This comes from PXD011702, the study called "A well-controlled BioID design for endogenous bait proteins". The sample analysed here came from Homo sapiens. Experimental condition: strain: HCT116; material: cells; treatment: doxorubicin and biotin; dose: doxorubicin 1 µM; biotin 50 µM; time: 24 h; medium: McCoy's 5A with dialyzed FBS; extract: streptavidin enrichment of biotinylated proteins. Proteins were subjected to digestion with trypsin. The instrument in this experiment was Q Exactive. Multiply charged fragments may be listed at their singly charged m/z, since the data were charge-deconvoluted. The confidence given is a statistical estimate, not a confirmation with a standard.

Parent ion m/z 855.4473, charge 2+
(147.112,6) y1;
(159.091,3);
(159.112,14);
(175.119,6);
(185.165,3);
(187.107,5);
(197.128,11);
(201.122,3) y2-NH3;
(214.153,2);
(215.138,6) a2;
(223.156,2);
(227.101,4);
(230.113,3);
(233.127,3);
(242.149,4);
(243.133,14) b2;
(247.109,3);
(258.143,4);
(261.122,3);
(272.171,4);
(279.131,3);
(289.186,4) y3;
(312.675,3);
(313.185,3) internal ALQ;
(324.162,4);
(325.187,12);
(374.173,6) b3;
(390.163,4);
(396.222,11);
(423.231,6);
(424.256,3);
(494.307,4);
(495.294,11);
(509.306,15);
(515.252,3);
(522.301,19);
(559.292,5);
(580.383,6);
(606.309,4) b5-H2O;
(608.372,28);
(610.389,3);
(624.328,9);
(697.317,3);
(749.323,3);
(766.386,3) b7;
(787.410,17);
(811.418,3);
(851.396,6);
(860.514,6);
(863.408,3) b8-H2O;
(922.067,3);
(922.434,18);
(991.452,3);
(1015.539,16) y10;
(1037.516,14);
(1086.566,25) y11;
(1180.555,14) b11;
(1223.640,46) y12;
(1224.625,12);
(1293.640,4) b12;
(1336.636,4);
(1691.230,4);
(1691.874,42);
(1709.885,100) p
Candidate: ELMLHAADVEALQAAK
Confidence: very strong
Modifications: none; Elemental formula: C74H124N20O24S; Mass error: -1.0 ppm; Matched intensity: 42%; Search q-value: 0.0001; Source protein: Nucleoprotein TPR (TPR, P12270); Location: 1085-1100; Organism: Homo sapiens; Observed mass: 1708.880 Da; Residues the ladder does not order: E1-L2, D8-A11